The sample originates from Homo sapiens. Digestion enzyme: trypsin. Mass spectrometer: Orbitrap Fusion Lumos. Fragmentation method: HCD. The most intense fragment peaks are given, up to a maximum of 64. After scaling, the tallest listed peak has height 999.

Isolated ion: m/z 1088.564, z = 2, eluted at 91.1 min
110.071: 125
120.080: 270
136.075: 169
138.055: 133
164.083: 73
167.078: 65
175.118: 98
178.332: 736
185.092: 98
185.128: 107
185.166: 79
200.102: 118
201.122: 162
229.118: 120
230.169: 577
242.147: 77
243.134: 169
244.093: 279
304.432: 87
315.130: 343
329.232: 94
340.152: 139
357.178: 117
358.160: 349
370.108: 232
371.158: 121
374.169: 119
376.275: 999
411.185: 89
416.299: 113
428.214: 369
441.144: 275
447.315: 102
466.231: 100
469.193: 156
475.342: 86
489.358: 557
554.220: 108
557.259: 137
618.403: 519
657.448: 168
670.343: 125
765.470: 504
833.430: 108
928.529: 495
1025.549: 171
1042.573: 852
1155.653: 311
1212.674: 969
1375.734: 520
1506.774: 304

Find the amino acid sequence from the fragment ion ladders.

The precursor m/z of 1088.564 at charge 2+ translates to a neutral mass of 2175.113 Da.

y series from the C-terminal end, starting value H2O + H+ (19.018):
y1 376.275: +357.257 = K(+229.16)
y2 489.358: +113.083 = L/I
y3 618.403: +129.045 = E
y4 765.470: +147.067 = F
y5 928.529: +163.059 = Y
y6 1042.573: +114.044 = N
y7 1155.653: +113.080 = L/I
y8 1212.674: +57.021 = G
y9 1375.734: +163.060 = Y
y10 1506.774: +131.040 = M
Delta mass, final y ion to intact peptide (MH+): 669.35 = a gap, left open

Beginning at a proton (1.007), read the b ions from the N-terminus:
b2 185.128: +184.121 = a mass that would fit A + L/I
b4 428.214: +243.086 = a mass that would fit D + Q, or E + N, or G + W
b6 670.343: +242.129 = a mass that would fit E + L/I

Sequence with mass gaps: {184.121}{243.086}{242.129}MYGLNYFELK(tmt). Leu and Ile weigh the same, so both are written L.

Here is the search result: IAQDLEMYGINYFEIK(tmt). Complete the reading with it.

184.121 = IA (calculated 184.121)
243.086 = QD (calculated 243.086)
242.129 = LE (calculated 242.127)
The whole peptide comes to 2175.112 Da, against 2175.113 measured.

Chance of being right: 99%
Annotated peaks:
120.080 → imm. F
136.075 → imm. Y
185.128 → b2
200.102 → AQ internal
201.122 → DL-CO internal
229.118 → DL internal
230.169 → whole tag
243.134 → LE internal
244.093 → QD internal
315.130 → AQD internal
340.152 → DLE-H2O internal
357.178 → QDL internal
358.160 → DLE internal
376.275 → y1
411.185 → b4-NH3
428.214 → b4
489.358 → y2
554.220 → NYFE internal
618.403 → y3
670.343 → b6
765.470 → y4
928.529 → y5
1025.549 → y6-NH3
1042.573 → y6
1155.653 → y7
1212.674 → y8
1375.734 → y9
1506.774 → y10